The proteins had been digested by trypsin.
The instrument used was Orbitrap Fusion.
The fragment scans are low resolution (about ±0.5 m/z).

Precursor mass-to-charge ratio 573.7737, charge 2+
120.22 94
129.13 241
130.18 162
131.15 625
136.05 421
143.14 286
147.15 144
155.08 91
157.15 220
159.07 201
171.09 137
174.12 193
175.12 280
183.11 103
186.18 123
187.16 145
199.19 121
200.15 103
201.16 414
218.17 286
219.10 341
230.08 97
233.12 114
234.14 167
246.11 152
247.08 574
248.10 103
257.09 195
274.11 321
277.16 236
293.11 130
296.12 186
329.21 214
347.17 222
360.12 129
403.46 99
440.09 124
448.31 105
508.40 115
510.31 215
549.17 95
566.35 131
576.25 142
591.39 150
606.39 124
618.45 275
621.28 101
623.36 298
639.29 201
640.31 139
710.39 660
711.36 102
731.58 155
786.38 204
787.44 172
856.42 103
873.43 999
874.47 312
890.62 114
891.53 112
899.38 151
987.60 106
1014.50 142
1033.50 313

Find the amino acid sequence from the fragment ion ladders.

The precursor sits at m/z 573.7737 with charge 2+, so the neutral mass is 1145.533 Da.

From a start of water plus a proton (19.018), the y ions read from the C-terminal end:
y1 175.12: +156.10 = R
y? 566.35: +391.23 = an open gap
y? 623.36: +57.01 = G
y? 710.39: +87.03 = S
y? 873.43: +163.04 = Y
y? 1033.50: +160.07 = C(+57.02)
Step from the final y ion to the whole peptide (MH+): 113.04 = L/I

These singly charged ions give only part of the sequence: LC[Carbamidomethyl]YSG<391.23>R. I and L are not distinguished.

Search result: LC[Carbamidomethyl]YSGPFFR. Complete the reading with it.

PFF accounts for the 391.23 gap (calc. 391.190).
Calculated mass 1145.533 Da; observed 1145.533 Da.

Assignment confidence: 0.99
Fragment matches: 175.12 is y1, 566.35 is y4, 623.36 is y5, 710.39 is y6, 873.43 is y7, 1033.50 is y8, 274.11 is b2, 157.15 is y1-H2O, 856.42 is y7-NH3, 246.11 is a2, 120.22 is Imm-F, 136.05 is Imm-Y, 711.36 is y6 M+1, 874.47 is y7 M+1